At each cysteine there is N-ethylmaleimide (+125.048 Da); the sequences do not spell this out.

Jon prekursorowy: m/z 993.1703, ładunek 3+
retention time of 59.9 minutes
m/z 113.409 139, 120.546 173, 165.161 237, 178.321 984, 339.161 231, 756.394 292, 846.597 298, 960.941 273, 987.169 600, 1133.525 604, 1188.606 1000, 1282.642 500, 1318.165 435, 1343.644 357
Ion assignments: 987.17 = p-H2O³⁺; 1133.53 = y10; 1188.61 = b23²⁺; 1282.64 = y24²⁺; 1318.17 = y25²⁺; 1343.64 = y12
Ranked matches:
1. QTLASTPPRTPSQTPAPLPTDFAPDQSR 60%

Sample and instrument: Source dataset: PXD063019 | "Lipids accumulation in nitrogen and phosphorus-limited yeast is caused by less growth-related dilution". Organisms in this study: Yarrowia lipolytica and Rhodotorula toruloides. Sample conditions: strain: IFO0880; material: cells; method: label-free data-dependent acquisition, Orbitrap Fusion Lumos. Digested with trypsin. The fragmentation method was HCD.